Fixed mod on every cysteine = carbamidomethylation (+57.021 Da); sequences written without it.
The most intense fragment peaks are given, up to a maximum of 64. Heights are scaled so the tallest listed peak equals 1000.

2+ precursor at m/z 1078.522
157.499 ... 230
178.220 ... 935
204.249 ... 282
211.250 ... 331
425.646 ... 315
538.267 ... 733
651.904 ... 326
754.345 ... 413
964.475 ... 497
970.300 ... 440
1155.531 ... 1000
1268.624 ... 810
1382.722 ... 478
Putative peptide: LSEDSAATLLSINSDTPYMK (0.60)
Precursor neutral mass: 2155.029 Da
Ions assigned: 1155.531 is y10 | 1268.624 is y11 | 538.267 is y4 | 754.345 is y6

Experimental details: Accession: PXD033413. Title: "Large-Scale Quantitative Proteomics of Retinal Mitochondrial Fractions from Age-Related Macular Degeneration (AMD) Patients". The sample was obtained from Homo sapiens. Experimental condition: material: retinal pigment epithelium, organelle-enriched fraction; clinical group: early AMD (Minnesota Grading System stage 2). Protease used: trypsin. What were the spectra measured on? Orbitrap Fusion Lumos.